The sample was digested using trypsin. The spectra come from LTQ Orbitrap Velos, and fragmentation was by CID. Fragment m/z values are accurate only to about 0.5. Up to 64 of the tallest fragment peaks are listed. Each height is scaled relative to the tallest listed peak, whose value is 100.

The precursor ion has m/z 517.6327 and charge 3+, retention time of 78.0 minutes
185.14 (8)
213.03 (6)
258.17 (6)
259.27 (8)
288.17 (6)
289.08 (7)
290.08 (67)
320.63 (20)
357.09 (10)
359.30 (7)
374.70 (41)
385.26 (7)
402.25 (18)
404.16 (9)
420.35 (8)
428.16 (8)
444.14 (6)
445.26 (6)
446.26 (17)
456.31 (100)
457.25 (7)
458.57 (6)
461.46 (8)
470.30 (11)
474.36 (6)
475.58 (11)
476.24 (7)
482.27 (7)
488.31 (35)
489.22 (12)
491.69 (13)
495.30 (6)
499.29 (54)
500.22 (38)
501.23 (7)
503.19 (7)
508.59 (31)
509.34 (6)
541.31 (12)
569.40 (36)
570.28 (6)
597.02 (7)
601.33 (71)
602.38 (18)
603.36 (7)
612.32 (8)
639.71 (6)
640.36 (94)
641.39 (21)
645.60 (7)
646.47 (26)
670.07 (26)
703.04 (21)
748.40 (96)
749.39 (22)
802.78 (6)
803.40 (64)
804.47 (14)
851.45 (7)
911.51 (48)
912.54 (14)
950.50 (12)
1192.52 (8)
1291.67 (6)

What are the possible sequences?
IVGAEVAYFIEVLK [secure]

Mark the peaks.
359.30 y3
488.31 y4
601.33 y5
748.40 y6
374.70 y6++
911.51 y7
456.31 y7++
491.69 y8++
670.07 y12++
213.03 b2
569.40 b6
640.36 b7
320.63 b7++
803.40 b8
402.25 b8++
950.50 b9
475.58 b9++
1192.52 b11
1291.67 b12
646.47 b12++
703.04 b13++
185.14 a2
470.30 b5 or y4-H2O
541.31 y9++ or a6
489.22 y4 iso1
570.28 b6 iso1
602.38 y5 iso1
749.39 y6 iso1
804.47 b8 iso1
912.54 y7 iso1

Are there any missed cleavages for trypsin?
Count: 0.

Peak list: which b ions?
b2, b6, b7, b8, b9, b11, b12 and b13.

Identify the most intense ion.
That peak, m/z 456.31, is y7++: the last 7 residues (YFIEVLK), charge 2+.

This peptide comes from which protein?
Triacylglycerol lipase (PNLIP, A0A8D0NBL3), residues 142 to 155.